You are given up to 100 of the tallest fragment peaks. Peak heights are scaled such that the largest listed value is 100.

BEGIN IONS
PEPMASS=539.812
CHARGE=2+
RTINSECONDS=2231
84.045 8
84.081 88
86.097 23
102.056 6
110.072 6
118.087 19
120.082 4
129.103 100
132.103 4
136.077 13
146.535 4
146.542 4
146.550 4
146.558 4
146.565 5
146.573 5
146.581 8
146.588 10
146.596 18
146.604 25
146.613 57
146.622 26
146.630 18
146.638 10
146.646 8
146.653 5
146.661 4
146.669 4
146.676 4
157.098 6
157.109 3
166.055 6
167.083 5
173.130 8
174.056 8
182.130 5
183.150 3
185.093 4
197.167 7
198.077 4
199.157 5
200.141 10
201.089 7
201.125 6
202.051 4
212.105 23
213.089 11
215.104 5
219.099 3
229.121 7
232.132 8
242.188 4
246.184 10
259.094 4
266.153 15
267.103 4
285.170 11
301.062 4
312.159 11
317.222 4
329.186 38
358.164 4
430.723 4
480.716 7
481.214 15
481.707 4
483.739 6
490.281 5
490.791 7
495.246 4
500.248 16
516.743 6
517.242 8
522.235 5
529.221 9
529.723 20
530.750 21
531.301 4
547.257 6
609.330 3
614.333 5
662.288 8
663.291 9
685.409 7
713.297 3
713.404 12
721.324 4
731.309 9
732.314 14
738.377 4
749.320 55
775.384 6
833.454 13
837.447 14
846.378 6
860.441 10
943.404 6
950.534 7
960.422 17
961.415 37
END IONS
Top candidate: KIVEEYAKV
Estimated probability: 90%
Other possibilities: none found
Elemental formula: C50H83N11O15
Calculated monoisotopic mass: 1077.6070 Da
Share of listed intensity explained: 20%
Bond coverage: 7 of 8
Taxon: Homo sapiens
Precursor neutral mass: 1077.609 Da
Assignments:
- 84.045: E-H2O immonium
- 84.081: K-NH3 immonium
- 86.097: L/I immonium
- 102.056: E immonium
- 118.087: y1
- 136.077: Y immonium
- 232.132: y4-NH3++
- 242.188: b2
- 246.184: y2
- 317.222: y3
- 531.301: precursor-NH3++
- 609.330: y5
- 738.377: y6
- 833.454: b7
- 837.447: y7
- 950.534: y8

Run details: The biological source of the sample is Homo sapiens. Sample details: run type: fraction series; strain: SK-N-MC expressing HLA-A*02:01; material: cells; health: Ewing sarcoma; treatment: interferon gamma; dose: 100 IU/mL; time: 24 h; extract: HLA class I peptides (bb7.2 immunoprecipitation); fraction: 4. The spectra come from peptides that were not subjected to protease digestion. Spectra from Orbitrap Fusion, fragmentation method HCD.